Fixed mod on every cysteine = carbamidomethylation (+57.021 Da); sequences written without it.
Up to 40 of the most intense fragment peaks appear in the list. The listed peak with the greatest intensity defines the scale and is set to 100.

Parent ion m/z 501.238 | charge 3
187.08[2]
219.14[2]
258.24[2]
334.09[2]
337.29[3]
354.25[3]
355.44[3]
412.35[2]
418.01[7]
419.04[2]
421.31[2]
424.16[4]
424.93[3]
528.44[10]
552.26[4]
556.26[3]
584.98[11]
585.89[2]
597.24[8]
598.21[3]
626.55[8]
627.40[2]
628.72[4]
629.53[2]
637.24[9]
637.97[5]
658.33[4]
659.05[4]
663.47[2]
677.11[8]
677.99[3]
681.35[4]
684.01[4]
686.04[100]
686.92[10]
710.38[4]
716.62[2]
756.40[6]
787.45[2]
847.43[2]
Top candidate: ADM[+15.9949]LAHHLMQYR (99%)
PTMs: oxidation on M3; Calculated mass: 1500.6966 Da; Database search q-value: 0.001; Protein: Probable chemoreceptor glutamine deamidase CheD (cheD, A0A150WIC1); Species: Bdellovibrio bacteriovorus
Peak identities: 597.24 [y4] | 710.38 [y5] | 847.43 [y6] | 424.16 [y6(2+)] | 528.44 [y8(2+)] | 584.98 [y9(2+)] | 658.33 [y10(2+)] | 187.08 [b2] | 334.09 [b3] | 637.24 [b6-18] | 598.21 [y4 isotope]

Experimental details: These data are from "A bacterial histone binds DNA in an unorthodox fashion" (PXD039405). Sample details: organism: Bdellovibrio bacteriovorus; material: cells; extract: sucrose gradient top fraction (soluble cytosolic proteins); method: LTQ Orbitrap Velos, CID, 120 min stepped gradient. The sample was digested using trypsin. Fragmentation = CID. Low-resolution MS/MS; allow 0.5 m/z on fragment masses.